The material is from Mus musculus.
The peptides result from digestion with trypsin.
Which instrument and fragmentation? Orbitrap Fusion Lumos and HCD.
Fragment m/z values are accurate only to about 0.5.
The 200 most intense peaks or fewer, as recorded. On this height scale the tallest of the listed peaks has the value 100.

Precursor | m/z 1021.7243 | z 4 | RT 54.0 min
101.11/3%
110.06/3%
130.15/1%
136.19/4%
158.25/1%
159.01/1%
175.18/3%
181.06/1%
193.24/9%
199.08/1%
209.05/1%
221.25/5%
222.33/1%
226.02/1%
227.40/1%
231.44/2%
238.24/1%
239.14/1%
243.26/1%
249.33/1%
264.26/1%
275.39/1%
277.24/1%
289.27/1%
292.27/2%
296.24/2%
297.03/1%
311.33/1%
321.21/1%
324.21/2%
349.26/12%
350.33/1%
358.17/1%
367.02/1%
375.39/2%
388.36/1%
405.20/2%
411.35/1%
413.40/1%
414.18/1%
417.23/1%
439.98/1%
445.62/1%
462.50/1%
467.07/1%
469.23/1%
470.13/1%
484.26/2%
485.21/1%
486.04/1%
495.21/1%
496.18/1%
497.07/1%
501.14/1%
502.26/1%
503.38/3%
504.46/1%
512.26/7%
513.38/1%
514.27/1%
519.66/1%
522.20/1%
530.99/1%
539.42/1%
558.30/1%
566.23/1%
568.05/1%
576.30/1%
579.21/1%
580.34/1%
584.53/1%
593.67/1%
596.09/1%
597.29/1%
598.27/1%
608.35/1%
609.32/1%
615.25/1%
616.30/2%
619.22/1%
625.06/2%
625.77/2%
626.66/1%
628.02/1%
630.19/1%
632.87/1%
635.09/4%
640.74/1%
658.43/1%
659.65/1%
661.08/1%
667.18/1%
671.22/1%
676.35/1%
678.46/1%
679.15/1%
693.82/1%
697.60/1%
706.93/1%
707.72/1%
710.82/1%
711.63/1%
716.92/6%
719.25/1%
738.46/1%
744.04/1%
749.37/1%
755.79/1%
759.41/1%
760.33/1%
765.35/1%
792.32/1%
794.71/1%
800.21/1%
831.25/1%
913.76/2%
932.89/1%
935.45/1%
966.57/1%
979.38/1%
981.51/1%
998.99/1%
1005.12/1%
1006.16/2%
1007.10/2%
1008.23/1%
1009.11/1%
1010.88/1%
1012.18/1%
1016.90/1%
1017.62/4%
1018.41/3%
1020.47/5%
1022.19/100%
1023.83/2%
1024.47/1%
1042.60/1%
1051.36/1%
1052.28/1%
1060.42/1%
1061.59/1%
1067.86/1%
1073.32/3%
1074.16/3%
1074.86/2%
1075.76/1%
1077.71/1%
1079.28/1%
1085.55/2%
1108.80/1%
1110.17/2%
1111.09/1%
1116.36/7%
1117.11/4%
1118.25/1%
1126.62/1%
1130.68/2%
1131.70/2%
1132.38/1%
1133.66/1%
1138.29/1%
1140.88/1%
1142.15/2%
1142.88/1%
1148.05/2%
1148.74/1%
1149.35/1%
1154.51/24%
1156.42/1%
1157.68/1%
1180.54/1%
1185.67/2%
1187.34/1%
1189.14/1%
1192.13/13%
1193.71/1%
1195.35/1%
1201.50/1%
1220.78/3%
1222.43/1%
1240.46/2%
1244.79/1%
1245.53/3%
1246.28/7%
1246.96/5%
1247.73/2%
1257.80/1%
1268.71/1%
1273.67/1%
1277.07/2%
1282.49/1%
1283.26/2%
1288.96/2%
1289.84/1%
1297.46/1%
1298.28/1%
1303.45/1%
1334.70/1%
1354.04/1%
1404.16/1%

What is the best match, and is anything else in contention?
GYQYILEC(cam)DHHGGDYKHWPEWGSHAQTSQIQSIR 99%

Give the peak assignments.
175.18: y_1
375.39: y_3
503.38: y_4
635.09: y_11++
1006.16: y_17++
716.92: y_18+++
1073.32: y_27+++
1116.36: y_28+++
1246.28: y_31+++
221.25: b_2
349.26: b_3
512.26: b_4
738.46: b_6
1130.68: b_18++
193.24: a_2
321.21: a_3
1017.62: precursor-H2O++++
110.06: immonium H
136.19: immonium Y
350.33: b_3 M+1
504.46: y_4 M+1
513.38: b_4 M+1

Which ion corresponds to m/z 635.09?
m/z 635.09 is y_11++: the last 11 residues (HAQTSQIQSIR), charge 2+.

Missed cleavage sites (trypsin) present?
1, C-terminal to K16.

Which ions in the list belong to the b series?
b2, b3, b4, b6 and b18.

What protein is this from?
Beta-crystallin A1 (Cryba1, P02525), residues 161 to 194; number of other genes with the same peptide: 1.